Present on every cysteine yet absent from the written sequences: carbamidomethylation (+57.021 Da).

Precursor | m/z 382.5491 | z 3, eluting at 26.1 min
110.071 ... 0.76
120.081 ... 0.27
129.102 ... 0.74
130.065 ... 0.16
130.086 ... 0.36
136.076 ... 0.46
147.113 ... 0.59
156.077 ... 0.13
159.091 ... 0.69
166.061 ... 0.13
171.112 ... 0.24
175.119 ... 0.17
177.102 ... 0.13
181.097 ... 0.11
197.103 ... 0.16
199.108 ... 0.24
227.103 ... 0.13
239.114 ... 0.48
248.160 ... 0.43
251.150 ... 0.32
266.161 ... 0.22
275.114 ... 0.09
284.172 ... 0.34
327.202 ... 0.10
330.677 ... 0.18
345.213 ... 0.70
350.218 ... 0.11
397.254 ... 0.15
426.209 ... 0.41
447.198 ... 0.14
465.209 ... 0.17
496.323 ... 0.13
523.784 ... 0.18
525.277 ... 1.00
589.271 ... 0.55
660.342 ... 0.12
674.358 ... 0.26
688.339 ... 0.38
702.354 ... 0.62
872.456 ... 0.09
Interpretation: VGRPDYLPTK
How sure: secure
Molecular formula: C52H84N14O15 | Calculated mass: 1144.6241 Da | Precursor error: +1.2 ppm | Precursor neutral mass: 1144.625 Da
Assigned peaks: b5 (525.277); a2 (129.102); y3 (345.213); y1 (147.113); immonium Y (136.076); y2 (248.160); internal-GRPD (426.209); b6 (688.339); y1-NH3 (130.086); y9^2 (523.784); a6 (660.342); y3-H2O (327.202)

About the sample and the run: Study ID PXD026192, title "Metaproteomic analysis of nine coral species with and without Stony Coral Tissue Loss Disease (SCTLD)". Coral skeleton with tissue was lysed in 5% SDS by brushing and tip sonication, then reduced (DTT), alkylated (CAA) and trypsin-digested on micro S-traps; label-free bottom-up LC-MS/MS on an Orbitrap Fusion Lumos. Recorded for this sample: organism: Dichocoenia stokesii; material: coral nubbin (tissue with skeleton). Digestion enzyme: trypsin. Analysis was carried out on Orbitrap Fusion Lumos.